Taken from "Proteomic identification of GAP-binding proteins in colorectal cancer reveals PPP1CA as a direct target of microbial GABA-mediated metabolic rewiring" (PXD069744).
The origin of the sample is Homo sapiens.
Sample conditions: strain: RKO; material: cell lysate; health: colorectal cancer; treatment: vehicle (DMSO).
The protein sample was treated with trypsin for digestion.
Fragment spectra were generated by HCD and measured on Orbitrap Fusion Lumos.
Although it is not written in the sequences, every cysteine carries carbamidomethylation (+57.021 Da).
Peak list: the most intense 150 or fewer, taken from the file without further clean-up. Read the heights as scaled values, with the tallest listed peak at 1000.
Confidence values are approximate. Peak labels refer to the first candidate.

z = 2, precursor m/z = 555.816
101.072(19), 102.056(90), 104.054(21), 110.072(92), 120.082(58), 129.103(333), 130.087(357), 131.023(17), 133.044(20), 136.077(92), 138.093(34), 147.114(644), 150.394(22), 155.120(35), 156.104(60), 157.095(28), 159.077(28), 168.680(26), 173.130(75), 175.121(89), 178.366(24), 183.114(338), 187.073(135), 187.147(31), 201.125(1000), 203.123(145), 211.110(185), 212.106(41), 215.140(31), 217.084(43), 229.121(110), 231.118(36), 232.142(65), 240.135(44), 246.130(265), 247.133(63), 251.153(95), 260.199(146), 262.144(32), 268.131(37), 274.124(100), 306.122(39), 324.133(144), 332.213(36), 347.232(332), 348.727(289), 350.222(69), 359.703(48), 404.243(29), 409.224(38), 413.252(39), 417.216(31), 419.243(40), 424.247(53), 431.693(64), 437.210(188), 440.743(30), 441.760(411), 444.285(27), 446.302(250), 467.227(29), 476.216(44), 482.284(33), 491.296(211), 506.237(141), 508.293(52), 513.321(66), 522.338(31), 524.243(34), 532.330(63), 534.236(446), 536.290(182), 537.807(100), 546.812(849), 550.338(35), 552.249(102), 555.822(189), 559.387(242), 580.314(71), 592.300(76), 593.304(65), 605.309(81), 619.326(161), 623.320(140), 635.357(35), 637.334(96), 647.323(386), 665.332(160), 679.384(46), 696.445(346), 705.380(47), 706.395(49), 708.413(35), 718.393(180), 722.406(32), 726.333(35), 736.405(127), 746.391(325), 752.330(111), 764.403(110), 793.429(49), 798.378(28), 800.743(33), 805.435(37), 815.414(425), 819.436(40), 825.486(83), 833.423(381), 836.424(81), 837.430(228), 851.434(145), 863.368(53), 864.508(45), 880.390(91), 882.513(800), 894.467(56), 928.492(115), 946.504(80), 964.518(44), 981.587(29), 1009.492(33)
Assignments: y1 at 147.114, y2 at 260.199, y3 at 347.232, y4 at 446.302, y5 at 559.387, y6 at 696.445, y6²⁺ at 348.727, y7 at 825.486, y7²⁺ at 413.252, y8 at 882.513, y8²⁺ at 441.760, y9 at 981.587, y9²⁺ at 491.296, b2 at 229.121, b5 at 552.249, b6 at 665.332, b7 at 764.403, b8 at 851.434, b9 at 964.518, y1-H2O at 129.103, y1-NH3 at 130.087, y7-H2O²⁺ at 404.243, y8-H2O at 864.508, y9-H2O²⁺ at 482.284, b2-H2O at 211.110, b3-H2O at 268.131, b5-H2O at 534.236, b6-H2O at 647.323, b7-H2O at 746.391, b8-H2O at 833.423, b8-H2O²⁺ at 417.216, b9-H2O at 946.504, a1 at 102.056, a2 at 201.125, a6 at 637.334, a7 at 736.405, parent-H2O²⁺ at 546.812, int. GE-CO at 159.077, int. GE at 187.073, int. HL at 251.153, int. GEH-H2O at 306.122, int. GEH at 324.133, int. HLV at 350.222, imm(H) at 110.072
Likeliest peptide: EVGEHLVSIK (very strong, 99%)
Formula: C49H83N13O16 | Cleavages seen: 9 of 9 | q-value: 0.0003 | Protein: Filamin-B (FLNB, O75369) | Species: Homo sapiens | Measured neutral mass: 1109.617 Da | Order not fixed by the main ion series: none